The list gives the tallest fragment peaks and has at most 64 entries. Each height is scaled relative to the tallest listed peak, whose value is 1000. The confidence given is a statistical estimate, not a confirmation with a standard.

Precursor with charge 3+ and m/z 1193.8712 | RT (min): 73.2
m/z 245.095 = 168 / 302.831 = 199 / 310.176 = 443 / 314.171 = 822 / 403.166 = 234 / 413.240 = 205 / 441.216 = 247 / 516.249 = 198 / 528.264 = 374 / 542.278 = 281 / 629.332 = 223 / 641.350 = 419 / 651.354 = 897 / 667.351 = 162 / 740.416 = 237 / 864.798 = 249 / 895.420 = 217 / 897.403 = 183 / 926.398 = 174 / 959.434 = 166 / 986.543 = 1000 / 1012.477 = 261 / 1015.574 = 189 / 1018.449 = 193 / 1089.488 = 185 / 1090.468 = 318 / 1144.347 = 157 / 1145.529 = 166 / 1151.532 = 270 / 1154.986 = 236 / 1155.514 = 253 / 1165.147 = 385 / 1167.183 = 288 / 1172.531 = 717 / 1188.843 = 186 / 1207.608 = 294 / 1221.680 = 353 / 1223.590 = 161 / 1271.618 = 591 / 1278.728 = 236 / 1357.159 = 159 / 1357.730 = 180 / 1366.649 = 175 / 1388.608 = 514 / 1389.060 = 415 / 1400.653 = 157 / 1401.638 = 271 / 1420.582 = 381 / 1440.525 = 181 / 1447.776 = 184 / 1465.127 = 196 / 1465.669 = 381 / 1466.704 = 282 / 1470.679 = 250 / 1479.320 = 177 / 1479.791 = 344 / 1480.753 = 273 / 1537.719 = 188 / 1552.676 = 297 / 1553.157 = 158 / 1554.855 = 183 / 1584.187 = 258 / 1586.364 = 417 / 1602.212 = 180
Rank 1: DVVVDLVCY[+79.9663]RRNGHNEMDEPMFTQPLMYK
Match confidence: toss-up
Next best: DVVVDLVCYRRNGHNEMDEPMFT[+79.9663]QPLMYK - long shot
From protein: 2-oxoglutarate dehydrogenase complex component E1 (Ogdh, Q60597)
Organism: Mus musculus
Measured neutral mass: 3578.592 Da
Matched peaks (first sequence): 310.176 y2 +YK, 441.216 y3 +M, 651.354 y5 +PL, 1584.187 y25^2+, 1089.488 y26^3+ +V, 314.171 b3 +DVV, 413.240 b4 +V, 528.264 b5 +D, 641.350 b6 +L, 740.416 b7 +V, 1465.127 b24^2+, 1366.649 y11-H2O

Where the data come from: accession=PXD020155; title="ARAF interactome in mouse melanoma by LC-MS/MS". Organism(s): Mus musculus. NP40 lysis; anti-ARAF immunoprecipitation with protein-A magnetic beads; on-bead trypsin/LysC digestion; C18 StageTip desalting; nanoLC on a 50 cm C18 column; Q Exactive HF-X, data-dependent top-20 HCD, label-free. The sample: strain: NRAS-mutated mouse melanoma cells; material: cultured melanoma cells; medium: HAM F-12 with 10% fetal bovine serum; extract: anti-ARAF immunoprecipitation, on-bead tryptic digest. Peptides were produced with trypsin as the protease. Instrument and fragmentation method: Q Exactive HF-X, HCD.